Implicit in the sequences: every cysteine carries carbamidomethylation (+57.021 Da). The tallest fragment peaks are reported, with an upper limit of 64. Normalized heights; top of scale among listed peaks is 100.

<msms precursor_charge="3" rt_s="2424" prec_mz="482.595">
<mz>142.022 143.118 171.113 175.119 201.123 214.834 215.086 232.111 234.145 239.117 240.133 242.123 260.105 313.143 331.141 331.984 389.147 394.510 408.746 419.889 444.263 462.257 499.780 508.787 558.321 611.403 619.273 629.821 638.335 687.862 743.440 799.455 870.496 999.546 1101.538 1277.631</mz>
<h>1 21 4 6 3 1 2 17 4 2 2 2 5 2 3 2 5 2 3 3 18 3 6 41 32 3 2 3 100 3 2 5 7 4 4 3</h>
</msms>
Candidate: AVCVEAGMLALRR
Probability correct: 99%
Explained intensity: 86%
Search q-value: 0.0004
Observed mass: 1444.763 Da
Residues whose order the peaks leave open: A1-V2, G7-R12
Interpreted peaks: 143.12 a2+ | 171.11 b2+ | 175.12 y1+ | 232.11 int(VC-CO) | 260.11 int(VC) | 331.14 b3+ | 389.15 int(CVE) | 408.75 y7++ | 444.26 y8++ | 499.78 y9-H2O++ | 508.79 y9++ | 558.32 y10++ | 611.40 y5-NH3+ | 629.82 y11-NH3++ | 638.34 y11++ | 799.46 y7-NH3+ | 870.50 y8-NH3+ | 999.55 y9-NH3+

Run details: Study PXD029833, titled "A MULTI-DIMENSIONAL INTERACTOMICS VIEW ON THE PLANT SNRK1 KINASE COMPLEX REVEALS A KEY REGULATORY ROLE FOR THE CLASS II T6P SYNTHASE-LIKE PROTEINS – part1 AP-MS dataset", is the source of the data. The sample derives from Arabidopsis thaliana. Peptides were generated by digestion with trypsin.